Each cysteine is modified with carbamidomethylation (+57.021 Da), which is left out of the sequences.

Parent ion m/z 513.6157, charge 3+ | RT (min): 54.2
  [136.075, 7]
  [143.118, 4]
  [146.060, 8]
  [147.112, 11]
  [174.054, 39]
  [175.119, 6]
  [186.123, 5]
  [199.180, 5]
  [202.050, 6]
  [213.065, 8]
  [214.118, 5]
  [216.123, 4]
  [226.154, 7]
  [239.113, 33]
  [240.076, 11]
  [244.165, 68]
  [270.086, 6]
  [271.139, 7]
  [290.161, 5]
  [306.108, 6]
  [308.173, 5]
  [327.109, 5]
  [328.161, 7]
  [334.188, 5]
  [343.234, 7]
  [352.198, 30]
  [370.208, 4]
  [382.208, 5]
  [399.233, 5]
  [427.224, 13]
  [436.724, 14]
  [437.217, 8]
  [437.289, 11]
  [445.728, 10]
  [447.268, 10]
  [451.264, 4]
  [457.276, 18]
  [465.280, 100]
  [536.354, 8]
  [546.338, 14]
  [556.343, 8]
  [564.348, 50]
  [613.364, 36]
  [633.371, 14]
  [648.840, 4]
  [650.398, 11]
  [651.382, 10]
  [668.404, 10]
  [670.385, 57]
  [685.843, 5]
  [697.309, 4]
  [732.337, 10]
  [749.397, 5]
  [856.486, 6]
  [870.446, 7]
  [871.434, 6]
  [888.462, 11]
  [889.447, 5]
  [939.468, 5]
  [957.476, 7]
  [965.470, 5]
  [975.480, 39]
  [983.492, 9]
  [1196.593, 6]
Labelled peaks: y1 (147.112), y2 (244.165), y3 (343.234), y4 (457.276), y5 (556.343), y6 (613.364), y7 (670.385), y8 (888.462), y9 (975.480), b2 (239.113), b3 (352.198), b4 (465.280), b5 (564.348), b6 (651.382), b9 (983.492), b11 (1196.593), y2-H2O (226.154), y8-NH3 (871.434), y9-H2O (957.476), b3-H2O (334.188), b4-H2O (447.268), b5-H2O (546.338), b6-H2O (633.371), b9-H2O (965.470), a5 (536.354), internal-VN-CO (186.123), internal-VN (214.118), internal-GVN (271.139), internal-SW(diox) (306.108), internal-GGVN (328.161), internal-GVNV (370.208)
Candidates: {"HTIIVSW(diox)GGVNVPK": "90%"}
Mods: dioxidation on W7
Formula: C70H111N19O20
Bonds covered: 12 of 13
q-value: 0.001
From protein: Filamin-C (Flnc, Q8VHX6)
Position in protein: 739-752
Species: Mus musculus
Observed mass: 1537.825 Da
Order not shown by the fragments: H1-T2

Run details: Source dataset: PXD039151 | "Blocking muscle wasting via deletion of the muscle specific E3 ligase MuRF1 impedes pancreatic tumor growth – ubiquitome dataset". Sample from Mus musculus. Protease used: trypsin. The peptide ions were fragmented by HCD; the mass spectrometer was Orbitrap Fusion Lumos.